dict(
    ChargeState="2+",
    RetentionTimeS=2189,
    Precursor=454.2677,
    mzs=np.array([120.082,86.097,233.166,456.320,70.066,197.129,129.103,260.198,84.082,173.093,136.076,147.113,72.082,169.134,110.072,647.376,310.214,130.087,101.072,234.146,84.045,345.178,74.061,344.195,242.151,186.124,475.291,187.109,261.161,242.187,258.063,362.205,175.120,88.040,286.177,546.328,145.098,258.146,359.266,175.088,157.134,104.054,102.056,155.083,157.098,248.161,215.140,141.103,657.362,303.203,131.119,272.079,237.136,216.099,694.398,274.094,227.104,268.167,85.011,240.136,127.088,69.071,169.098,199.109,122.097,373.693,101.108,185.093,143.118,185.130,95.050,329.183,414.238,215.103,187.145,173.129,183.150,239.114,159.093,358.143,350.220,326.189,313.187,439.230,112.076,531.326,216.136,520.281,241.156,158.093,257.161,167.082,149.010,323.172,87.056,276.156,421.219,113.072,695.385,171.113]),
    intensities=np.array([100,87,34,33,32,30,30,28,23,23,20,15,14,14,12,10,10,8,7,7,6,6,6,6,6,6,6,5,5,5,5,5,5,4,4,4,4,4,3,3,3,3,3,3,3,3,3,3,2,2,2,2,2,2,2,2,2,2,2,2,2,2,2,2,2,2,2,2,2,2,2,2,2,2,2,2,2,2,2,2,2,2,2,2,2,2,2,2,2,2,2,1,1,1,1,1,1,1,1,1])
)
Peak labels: y1 (147.11), y2 (234.15), y4 (475.29), y6 (647.38), b2 (261.16), b3 (362.21), b5 (546.33), y1-H2O (129.10), y1-NH3 (130.09), y2-H2O (216.14), y3-NH3 (345.18), b3-H2O (344.20), b6-NH3 (657.36), a2 (233.17), int LTA-H2O (268.17), int LTA (286.18), int ALQ (313.19), int LQS (329.18), int TALQ (414.24), Imm-T (74.06), Imm-Q-NH3 (84.05), Imm-K-NH3 (84.08), Imm-L/I (86.10), Imm-Q (101.07), Imm-K (101.11), Imm-F (120.08)
Sequences that fit: {"FLTALQSK": "99%"}
Formula: C42H70N10O12
Theoretical neutral mass: 906.5175 Da
Share of listed intensity explained: 51%
Bond coverage: 6 of 7
Protein's organism: Kuenenia stuttgartiensis

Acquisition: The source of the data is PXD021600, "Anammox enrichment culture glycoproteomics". Species in the dataset: Candidatus Kuenenia stuttgartensis and Candidatus Brocadia sapporoensis. Bead-beating lysis, TCA precipitation, reduction/alkylation, trypsin digestion, HLB desalting, optional ZIC glycopeptide enrichment or in-gel digestion; nanoLC C18 on Q Exactive Plus, DDA top10 (MS2 17K or 140K resolution). Enzyme: trypsin. Fragment ions were generated by HCD.